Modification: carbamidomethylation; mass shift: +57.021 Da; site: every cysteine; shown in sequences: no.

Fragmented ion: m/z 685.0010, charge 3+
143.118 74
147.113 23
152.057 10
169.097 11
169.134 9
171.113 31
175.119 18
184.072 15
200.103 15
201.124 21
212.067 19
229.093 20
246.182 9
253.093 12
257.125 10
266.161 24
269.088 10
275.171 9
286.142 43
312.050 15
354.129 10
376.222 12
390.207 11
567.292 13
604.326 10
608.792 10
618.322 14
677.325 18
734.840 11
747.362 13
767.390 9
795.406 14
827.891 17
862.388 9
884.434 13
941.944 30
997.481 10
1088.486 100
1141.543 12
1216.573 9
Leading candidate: AVDLSVDHKPEDEVETNR [0.99]
Theoretical neutral mass: 2051.9760 Da
Cleavages seen: 12 of 17
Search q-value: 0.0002
Taxon: Caenorhabditis elegans
Peak annotations: 143.12 (a2), 171.11 (b2), 175.12 (y1), 201.12 (int LS), 253.09 (int DH), 266.16 (int HK), 286.14 (b3), 390.21 (y3), 608.79 (y10++), 618.32 (y5), 677.33 (y11++), 734.84 (y12++), 747.36 (y6), 827.89 (y14++), 862.39 (y7), 884.43 (y15++), 941.94 (y16++), 1088.49 (y9), 1216.57 (y10)

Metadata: The study's record names Caenorhabditis elegans and Homo sapiens. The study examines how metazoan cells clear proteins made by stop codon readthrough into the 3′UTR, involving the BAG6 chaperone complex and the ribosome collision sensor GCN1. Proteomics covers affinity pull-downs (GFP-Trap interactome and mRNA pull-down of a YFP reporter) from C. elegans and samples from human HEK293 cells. Proteins were subjected to digestion with trypsin. Mass spectrometer: Q Exactive HF. Fragmentation method: HCD.